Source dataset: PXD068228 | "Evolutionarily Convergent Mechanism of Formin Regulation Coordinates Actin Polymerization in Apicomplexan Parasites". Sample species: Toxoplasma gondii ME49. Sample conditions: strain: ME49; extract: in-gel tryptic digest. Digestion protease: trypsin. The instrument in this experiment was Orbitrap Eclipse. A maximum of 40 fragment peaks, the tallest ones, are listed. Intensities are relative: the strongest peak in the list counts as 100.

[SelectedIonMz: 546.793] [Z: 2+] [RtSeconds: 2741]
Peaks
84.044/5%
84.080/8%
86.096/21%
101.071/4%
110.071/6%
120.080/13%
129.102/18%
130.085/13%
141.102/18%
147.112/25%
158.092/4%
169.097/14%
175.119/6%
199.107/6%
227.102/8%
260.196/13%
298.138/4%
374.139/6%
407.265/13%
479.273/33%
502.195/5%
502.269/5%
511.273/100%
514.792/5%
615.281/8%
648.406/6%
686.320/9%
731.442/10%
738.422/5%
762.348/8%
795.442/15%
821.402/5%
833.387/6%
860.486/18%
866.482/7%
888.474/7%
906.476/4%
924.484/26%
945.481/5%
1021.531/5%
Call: APEM[+15.9949]QIFLK
Probability correct: 99%
Modifications: oxidation on M4 | Formula: C50H81N11O14S | Theoretical neutral mass: 1091.5685 Da | Share of listed intensity explained: 91% | Backbone bonds with an ion: 7 of 8 | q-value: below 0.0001 | Taxon: Toxoplasma gondii | Order taken from the database: Q5-I6
Peak annotations:
- y(8)^2+, 511.273
- y(8)-CH4SO^2+, 479.273
- y(7), 924.484
- y(1), 147.112
- immonium L/I, 86.096
- y(1)-H2O, 129.102
- a(2), 141.102
- y(7)-CH4SO, 860.486
- y(6), 795.442
- b(2), 169.097
- y(2), 260.196
- y(3), 407.265
- y(1)-NH3, 130.085
- immonium F, 120.080
- y(6)-CH4SO, 731.442
- b(6), 686.320
- internal PEM[+15.9949]QIF, 762.348
- immonium K-NH3, 84.080
- internal PE, 227.102
- internal PEM[+15.9949]QI, 615.281
- y(5), 648.406
- internal PE-CO, 199.107
- b(7), 833.387
- internal PEM[+15.9949], 374.139
- prec-CH4SO^2+, 514.792
- internal PEM[+15.9949]Q, 502.195
- y(8), 1021.531
- y(8)-H2O^2+, 502.269
- immonium E-H2O, 84.044
- b(3), 298.138
- y(7)-H2O, 906.476
- immonium Q, 101.071